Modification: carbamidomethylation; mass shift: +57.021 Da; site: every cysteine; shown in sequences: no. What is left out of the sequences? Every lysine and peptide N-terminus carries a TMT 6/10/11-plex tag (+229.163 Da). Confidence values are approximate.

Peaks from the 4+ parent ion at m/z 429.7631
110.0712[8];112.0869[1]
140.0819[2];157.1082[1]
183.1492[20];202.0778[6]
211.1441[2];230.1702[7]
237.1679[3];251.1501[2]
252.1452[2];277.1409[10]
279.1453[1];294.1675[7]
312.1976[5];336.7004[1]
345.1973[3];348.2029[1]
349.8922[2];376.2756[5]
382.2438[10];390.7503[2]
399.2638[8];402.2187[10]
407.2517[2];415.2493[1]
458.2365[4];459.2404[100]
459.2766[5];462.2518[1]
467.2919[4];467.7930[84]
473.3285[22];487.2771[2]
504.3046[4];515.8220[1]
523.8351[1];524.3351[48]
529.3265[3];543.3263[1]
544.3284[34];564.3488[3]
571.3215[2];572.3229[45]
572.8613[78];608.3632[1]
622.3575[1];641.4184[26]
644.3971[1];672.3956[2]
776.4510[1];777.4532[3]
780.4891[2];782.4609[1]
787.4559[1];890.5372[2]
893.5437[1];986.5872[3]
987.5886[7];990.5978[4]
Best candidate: DGGLPIHRPAPK [0.99]
Elemental formula: C72[13C]8H132N20[15N]2O19 | Mass error: -0.9 ppm | Intensity explained: 89% | Cleavages seen: 10 of 11 | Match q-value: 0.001 | Protein match: ATP synthase subunit beta (atpD, A0A411DN17) | Observed mass: 1715.023 Da | Residues whose order the peaks leave open: P9-A10
Annotation:
imm. H: 110.0712
imm. R-NH3: 112.0869
int. LP-CO: 183.1492
int. LP: 211.1441
cleaved tag: 230.1702
y2^2: 237.1679
int. IH: 251.1501
int. HR: 294.1675
y6^3: 312.1976
b1: 345.1973
int. PIH: 348.2029
y7^3: 349.8922
y1: 376.2756
y8^3: 382.2438
y5-NH3^2: 390.7503
y5^2: 399.2638
b2: 402.2187
int. IHR: 407.2517
b3: 459.2404
y6-NH3^2: 459.2766
y6^2: 467.7930
y2: 473.3285
int. PIHR: 504.3046
y7-NH3^2: 515.8220
y7^2: 524.3351
a4: 544.3284
y8-NH3^2: 564.3488
b4: 572.3229
y8^2: 572.8613
b10^2: 622.3575
y4: 641.4184
int. PIHRPA: 672.3956
y5-NH3: 780.4891
b6: 782.4609

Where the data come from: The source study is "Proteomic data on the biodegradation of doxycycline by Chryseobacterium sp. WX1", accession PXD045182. The sample was sourced from Chryseobacterium sp. P567. For digestion, trypsin was used. Fragmentation by HCD; spectra measured on Orbitrap Exploris 480.